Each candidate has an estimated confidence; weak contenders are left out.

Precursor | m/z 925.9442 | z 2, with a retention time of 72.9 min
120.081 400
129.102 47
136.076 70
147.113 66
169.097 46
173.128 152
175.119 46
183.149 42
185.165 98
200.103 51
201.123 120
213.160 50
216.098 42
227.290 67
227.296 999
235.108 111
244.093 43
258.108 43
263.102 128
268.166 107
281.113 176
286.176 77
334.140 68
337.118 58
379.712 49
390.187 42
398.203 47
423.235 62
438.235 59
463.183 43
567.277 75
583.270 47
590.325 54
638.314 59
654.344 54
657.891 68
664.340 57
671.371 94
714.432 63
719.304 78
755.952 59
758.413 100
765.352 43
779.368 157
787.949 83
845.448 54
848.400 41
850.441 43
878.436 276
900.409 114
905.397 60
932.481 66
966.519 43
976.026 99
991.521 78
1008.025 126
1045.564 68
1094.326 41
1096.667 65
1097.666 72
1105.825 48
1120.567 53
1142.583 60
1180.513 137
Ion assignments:
- y2 +FD, 281.113
- y11, 1180.513
- b3 +VSV, 286.176
- b7, 671.371
- y2-18, 263.102
- b2-18, 169.097
- b3-18, 268.166
- b7-17, 654.344
- b11-18, 991.521
- int(AFD), 334.140
- int(PSGPV), 438.235
- int(EAFD), 463.183
- int(PSGPVE), 567.277
- F immonium, 120.081
Best match: VSVVANTPSGPVEAFDFD [0.60]
Precursor neutral mass: 1849.874 Da

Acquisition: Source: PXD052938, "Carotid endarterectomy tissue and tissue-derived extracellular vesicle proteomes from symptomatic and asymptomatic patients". The sample was sourced from Homo sapiens. Peptides were generated by digestion with trypsin. For these measurements the instrument was Orbitrap Exploris 480 and fragmentation was done by HCD.